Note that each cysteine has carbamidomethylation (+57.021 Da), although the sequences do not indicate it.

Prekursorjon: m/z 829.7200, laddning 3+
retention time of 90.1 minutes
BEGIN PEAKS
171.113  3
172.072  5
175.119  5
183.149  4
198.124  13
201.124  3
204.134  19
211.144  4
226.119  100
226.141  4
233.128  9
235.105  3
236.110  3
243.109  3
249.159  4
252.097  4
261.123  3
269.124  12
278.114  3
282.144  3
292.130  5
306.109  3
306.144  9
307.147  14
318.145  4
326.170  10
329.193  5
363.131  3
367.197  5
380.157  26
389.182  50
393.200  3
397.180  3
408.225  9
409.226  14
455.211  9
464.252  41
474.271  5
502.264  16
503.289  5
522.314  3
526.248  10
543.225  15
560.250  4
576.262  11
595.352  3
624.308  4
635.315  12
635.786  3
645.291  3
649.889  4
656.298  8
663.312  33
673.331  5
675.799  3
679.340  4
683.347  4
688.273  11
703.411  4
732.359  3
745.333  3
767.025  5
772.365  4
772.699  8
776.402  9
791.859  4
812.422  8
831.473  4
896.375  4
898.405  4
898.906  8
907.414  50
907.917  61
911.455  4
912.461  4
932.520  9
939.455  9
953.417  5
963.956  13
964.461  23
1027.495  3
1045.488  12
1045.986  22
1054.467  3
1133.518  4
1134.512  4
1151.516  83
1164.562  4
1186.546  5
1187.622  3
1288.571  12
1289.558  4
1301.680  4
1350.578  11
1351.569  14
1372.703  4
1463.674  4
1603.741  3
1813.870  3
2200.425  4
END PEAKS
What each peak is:
m/z 172.072: b(2)+
m/z 204.134: y(2)+
m/z 252.097: b(3)-NH3+
m/z 269.124: b(3)+
m/z 318.145: internal PYG
m/z 326.170: internal PLD
m/z 367.197: y(3)+
m/z 380.157: b(4)-NH3+
m/z 389.182: internal PQY
m/z 397.180: b(4)+
m/z 455.211: internal PLDE
m/z 464.252: y(4)+
m/z 502.264: internal PQYL
m/z 526.248: internal PLDEA
m/z 543.225: b(5)-NH3+
m/z 560.250: b(5)+
m/z 576.262: y(11)++
m/z 635.786: y(12)-H2O++
m/z 656.298: b(6)-NH3+
m/z 663.312: internal PLDEAH
m/z 673.331: b(6)+
m/z 679.340: y(6)+
m/z 772.365: y(21)+++
m/z 772.699: y(21)+++ isotope
m/z 898.405: y(17)-H2O++
m/z 898.906: y(17)-NH3++
m/z 907.414: y(17)++
m/z 907.917: y(17)++ isotope
m/z 953.417: y(9)+
m/z 963.956: y(18)++
m/z 964.461: y(18)++ isotope
m/z 1045.488: y(19)++
m/z 1045.986: y(19)++ isotope
m/z 1054.467: y(10)+
m/z 1151.516: y(11)+
m/z 1288.571: y(12)+
Rank 1: GNPQYLPLDEAHPTGGCTNPYGK at M+1 [fairly confident]
Theoretical neutral mass: 2485.1332 Da
Intensity explained: 58%
Backbone bonds with an ion: 13 of 22
Precursor neutral mass: 2486.138 Da (M+1 peak)

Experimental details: Sample organism: Homo sapiens. Sample conditions: material: colon mucosa biopsy (sigmoid); clinical group: ulcerative colitis (non-inflamed tissue); method: nanoLC C18, Q Exactive Plus, positive DDA, label-free. Acquired with HCD fragmentation.